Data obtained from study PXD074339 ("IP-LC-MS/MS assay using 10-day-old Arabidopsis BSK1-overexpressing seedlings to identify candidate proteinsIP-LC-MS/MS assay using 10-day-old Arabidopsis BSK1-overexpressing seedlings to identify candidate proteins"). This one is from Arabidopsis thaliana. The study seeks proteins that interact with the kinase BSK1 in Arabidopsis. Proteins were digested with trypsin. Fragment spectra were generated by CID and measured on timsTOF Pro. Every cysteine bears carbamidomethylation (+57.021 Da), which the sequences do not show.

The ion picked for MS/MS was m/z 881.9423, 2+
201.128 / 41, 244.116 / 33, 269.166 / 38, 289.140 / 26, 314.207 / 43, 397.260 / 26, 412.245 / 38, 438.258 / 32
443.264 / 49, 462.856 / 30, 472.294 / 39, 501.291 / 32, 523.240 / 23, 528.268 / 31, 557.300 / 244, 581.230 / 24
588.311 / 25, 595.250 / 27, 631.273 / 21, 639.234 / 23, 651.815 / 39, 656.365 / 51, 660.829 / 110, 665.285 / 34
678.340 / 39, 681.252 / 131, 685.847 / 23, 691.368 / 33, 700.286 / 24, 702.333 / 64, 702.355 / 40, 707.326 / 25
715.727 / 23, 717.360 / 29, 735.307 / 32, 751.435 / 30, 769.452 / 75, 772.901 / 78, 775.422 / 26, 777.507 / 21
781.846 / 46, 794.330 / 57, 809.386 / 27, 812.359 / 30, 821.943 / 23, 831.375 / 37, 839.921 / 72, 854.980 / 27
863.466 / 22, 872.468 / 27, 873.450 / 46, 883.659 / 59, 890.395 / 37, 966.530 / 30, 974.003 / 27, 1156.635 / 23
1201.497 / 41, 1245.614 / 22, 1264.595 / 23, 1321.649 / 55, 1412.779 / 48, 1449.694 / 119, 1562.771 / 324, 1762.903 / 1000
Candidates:
* SILEGSDEYLVCKIH, probability 0.99
PTMs: only the fixed ones; Chemical formula: C77H123N19O26S; Calculated mass: 1761.8607 Da; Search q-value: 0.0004; Observed mass: 1761.870 Da; Order not shown by the fragments: S1-I2, G5-D7, I14-H15
Identified fragments:
269.166 y2
397.260 y3
557.300 y4
656.365 y5
769.452 y6
660.829 y11²⁺
1449.694 y12
1562.771 y13
201.128 b2
314.207 b3
443.264 b4
702.333 b7
831.375 b8
1245.614 y10-H2O
651.815 y11-H2O²⁺
873.450 precursor-NH3²⁺
1762.903 precursor
501.291 internal-LVCK